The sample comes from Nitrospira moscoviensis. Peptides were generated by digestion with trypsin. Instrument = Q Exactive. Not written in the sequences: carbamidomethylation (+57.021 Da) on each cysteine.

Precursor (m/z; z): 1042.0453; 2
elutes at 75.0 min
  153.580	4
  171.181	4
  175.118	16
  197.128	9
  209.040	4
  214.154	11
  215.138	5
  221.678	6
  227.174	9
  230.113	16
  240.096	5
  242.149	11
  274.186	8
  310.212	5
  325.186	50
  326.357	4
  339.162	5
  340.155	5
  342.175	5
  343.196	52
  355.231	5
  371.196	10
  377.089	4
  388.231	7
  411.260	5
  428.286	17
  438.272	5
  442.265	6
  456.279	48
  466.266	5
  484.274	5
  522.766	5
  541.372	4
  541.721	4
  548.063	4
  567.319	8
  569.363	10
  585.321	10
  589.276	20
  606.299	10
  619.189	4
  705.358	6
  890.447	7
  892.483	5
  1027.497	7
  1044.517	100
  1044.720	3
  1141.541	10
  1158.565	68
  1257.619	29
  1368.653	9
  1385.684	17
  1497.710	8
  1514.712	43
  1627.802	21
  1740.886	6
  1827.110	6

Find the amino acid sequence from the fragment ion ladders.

The 2+ precursor ion, m/z 1042.0453, has neutral mass 2082.076 Da.

y ladder from the C-terminus, baseline water + proton = 19.018:
y1 175.118: +156.100 = R
y2 274.186: +99.068 = V
y3 388.231: +114.045 = N
y? 606.299: +218.068 = tentatively A + M(+15.99), or M + S, order unknown
y? 705.358: +99.059 = V
y? 890.447: +185.089 = tentatively A + N, or G + Q, order unknown
y? 1044.517: +154.070 = tentatively G + P, order unknown
y? 1158.565: +114.048 = N
y? 1257.619: +99.054 = V
y? 1385.684: +128.065 = Q
y? 1514.712: +129.028 = E
y? 1627.802: +113.090 = L/I
y? 1740.886: +113.084 = L/I
From the last y ion up to MH+: 342.20 = tentatively R + W, order unknown

The b ladder begins at 1.007 (a proton) and is read from the N-terminus:
b2 215.138: +214.131 = tentatively L/I + T, order unknown
b3 343.196: +128.058 = Q
b4 456.279: +113.083 = L/I
b5 569.363: +113.084 = L/I

Combined: [gap 214.131]QLLEQVN[gap 154.070][gap 185.089]V[gap 218.068]NVR. These steps give only the mass of each gap. L is written for L/I.

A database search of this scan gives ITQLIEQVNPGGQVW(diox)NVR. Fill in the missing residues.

The gap of 214.131 is IT, calculated 214.132.
The gap of 154.070 is PG, calculated 154.074.
The gap of 185.089 is GQ, calculated 185.080.
The gap of 218.068 is W(diox), calculated 218.069.
Calculated mass 2082.086 Da; observed 2082.076 Da.

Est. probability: 90%
Ion assignments:
1044.52: y9
1158.57: y10
343.20: b3
325.19: b3-H2O
456.28: b4
1514.71: y13
1257.62: y11
1627.80: y14
589.28: y4-NH3
1385.68: y12
428.29: a4
230.11: TQ internal
175.12: y1
242.15: QL internal
214.15: QL-CO internal
569.36: b5
1141.54: y10-NH3
606.30: y4
227.17: LI internal
197.13: b2-H2O
1368.65: y12-NH3
274.19: y2
1497.71: y13-NH3
1027.50: y9-NH3
890.45: y7
388.23: y3
705.36: y5
1740.89: y15
355.23: QLI internal
438.27: b4-H2O
484.27: QLIE internal
215.14: b2
522.77: y9 2+
342.18: QVN internal
541.37: a5